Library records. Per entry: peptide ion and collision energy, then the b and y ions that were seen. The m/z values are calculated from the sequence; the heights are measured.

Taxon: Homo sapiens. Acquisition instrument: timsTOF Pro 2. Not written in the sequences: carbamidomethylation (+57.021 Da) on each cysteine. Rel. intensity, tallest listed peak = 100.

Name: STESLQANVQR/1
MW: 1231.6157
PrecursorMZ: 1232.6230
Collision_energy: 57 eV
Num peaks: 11
303.18 34 y2
405.16 32 b4
516.29 14 y4
518.25 26 b5
587.33 26 y5
646.30 100 b6
715.38 25 y6
828.47 32 y7
831.38 46 b8
915.50 58 y8
930.45 41 b9

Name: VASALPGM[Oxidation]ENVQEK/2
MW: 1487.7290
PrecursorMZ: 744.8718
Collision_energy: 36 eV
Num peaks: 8
258.14 19 b3
329.18 89 b4
404.21 54 y3
442.27 100 b5
743.38 54 b8
746.37 67 y6
950.42 41 y8
1047.48 36 y9

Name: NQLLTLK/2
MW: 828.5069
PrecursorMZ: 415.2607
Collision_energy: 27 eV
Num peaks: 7
243.11 22 b2
260.20 43 y2
356.19 20 b3
361.24 60 y3
474.33 100 y4
587.41 56 y5
715.47 21 y6

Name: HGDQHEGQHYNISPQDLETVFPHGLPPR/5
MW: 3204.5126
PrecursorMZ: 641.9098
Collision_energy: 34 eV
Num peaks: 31
288.12 53 b5²⁺
310.11 93 b3
338.70 58 y6²⁺
369.22 22 y3
387.22 39 y7²⁺
438.17 58 b4
445.18 31 b8²⁺
460.76 41 y8²⁺
482.31 44 y4
513.71 71 b9²⁺
539.33 76 y5
560.82 28 y10²⁺
575.23 21 b5
595.24 79 b10²⁺
625.34 53 y11²⁺
652.26 62 b11²⁺
676.39 44 y6
681.88 22 y12²⁺
704.27 24 b6
708.81 45 b12²⁺
739.39 44 y13²⁺
752.32 43 b13²⁺
773.44 100 y7
800.85 37 b14²⁺
851.95 54 y15²⁺
864.88 42 b15²⁺
889.35 11 b8
920.51 21 y8
922.39 33 b16²⁺
1249.67 27 y11
1416.60 9 b12

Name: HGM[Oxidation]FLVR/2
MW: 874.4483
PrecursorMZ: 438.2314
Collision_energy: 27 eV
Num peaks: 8
195.09 69 b2
342.12 41 b3
387.27 22 y3
489.19 43 b4
534.34 28 y4
602.28 48 b5
681.38 10 y5
738.40 100 y6

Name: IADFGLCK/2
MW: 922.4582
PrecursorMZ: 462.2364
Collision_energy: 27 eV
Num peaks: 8
300.16 100 b3
307.14 86 y2
420.23 54 y3
477.25 76 y4
504.25 80 b5
624.32 90 y5
739.34 82 y6
810.38 86 y7

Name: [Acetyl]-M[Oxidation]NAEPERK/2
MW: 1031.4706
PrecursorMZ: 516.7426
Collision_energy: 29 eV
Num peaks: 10
303.21 17 y2
304.10 41 b2
375.13 27 b3
432.26 13 y3
504.18 29 b4
529.31 100 y4
658.35 67 y5
729.39 38 y6
843.43 47 y7
886.37 11 b7